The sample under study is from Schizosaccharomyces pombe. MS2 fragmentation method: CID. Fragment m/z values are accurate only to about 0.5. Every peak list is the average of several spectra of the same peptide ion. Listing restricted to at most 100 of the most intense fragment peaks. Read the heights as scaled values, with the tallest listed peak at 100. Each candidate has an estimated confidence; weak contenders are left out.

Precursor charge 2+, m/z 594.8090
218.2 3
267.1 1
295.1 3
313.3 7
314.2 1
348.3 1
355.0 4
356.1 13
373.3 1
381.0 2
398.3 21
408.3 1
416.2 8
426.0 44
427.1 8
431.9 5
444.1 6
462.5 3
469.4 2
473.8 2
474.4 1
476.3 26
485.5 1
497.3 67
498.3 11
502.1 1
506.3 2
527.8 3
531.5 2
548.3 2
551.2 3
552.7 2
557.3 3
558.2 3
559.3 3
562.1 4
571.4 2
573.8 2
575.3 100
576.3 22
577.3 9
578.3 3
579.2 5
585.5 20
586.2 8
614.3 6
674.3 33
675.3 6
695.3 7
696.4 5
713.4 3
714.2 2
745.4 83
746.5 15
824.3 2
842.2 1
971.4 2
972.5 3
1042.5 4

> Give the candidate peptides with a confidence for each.
ESNIAVVEEAK
Probability: 0.99
Alternatives: n/a

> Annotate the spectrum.
218.2 = y(2), 416.2 = a(4), 444.1 = b(4), 476.3 = y(4), 497.3 = b(5)-H2O, 498.3 = b(5)-H2O iso1, 557.3 = y(5)-H2O, 558.2 = y(5)-NH3, 575.3 = y(5), 576.3 = y(5) iso1, 585.5 = prec-H2O(2+), 614.3 = b(6), 674.3 = y(6), 675.3 = y(6) iso1, 695.3 = b(7)-H2O, 713.4 = b(7), 745.4 = y(7), 746.5 = y(7) iso1, 972.5 = y(9)

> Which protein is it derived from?
Midasin (mdn1, O94248), residues 2849 to 2859.

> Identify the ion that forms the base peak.
Ion y(5) is the peak at m/z 575.3: the last 5 residues (VEEAK), charge 1+.

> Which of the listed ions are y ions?
y2, y4, y5, y6, y7 and y9.

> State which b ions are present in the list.
b4, b6 and b7.